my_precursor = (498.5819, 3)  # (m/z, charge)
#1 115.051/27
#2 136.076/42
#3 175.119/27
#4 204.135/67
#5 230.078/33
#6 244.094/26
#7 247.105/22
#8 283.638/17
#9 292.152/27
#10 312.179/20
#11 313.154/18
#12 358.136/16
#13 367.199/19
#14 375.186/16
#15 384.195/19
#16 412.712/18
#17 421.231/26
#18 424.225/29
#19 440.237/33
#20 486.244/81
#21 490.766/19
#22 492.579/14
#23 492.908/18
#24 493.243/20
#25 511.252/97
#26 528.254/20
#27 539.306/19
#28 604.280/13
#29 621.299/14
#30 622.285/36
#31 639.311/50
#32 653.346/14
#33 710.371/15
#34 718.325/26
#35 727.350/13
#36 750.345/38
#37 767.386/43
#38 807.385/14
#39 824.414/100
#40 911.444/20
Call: GSR[Methyl]GNPSGGGNVQHR
Match probability: 99%
Alternatives: nothing close
Formula: C58H96N26O21
Theoretical neutral mass: 1492.7243 Da
Precursor error: -0.3 ppm
Share of listed intensity explained: 45%
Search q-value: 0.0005
Source protein: RNA-binding protein EWS (EWSR1, Q01844)
Location: 504-518
Residues whose order the peaks leave open: G1-N5
Fragment assignments:
- y1, 175.119
- b6-NH3^2, 283.638
- b6^2, 292.152
- y2, 312.179
- y7^2, 384.195
- y8^2, 412.712
- y3, 440.237
- b5, 486.244
- parent-H2O^3, 492.579
- parent-NH3^3, 492.908
- parent-NH3^3 isotope, 493.243
- y4, 539.306
- y5, 653.346
- y6, 710.371
- b8, 727.350
- y7, 767.386
- y8-NH3, 807.385
- y8, 824.414
- y9, 911.444
Probable second peptide in the scan: GGDQQSGYGK, 2+, precursor 498.72. Ions: b2 115.051, y2 204.135, b3 230.078, b4 358.136, y3 367.199, y5 511.252, y6 639.311

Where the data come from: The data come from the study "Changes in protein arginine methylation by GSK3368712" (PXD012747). Sample from Homo sapiens. Proteins were proteolysed with trypsin. Peptide fragmentation: HCD.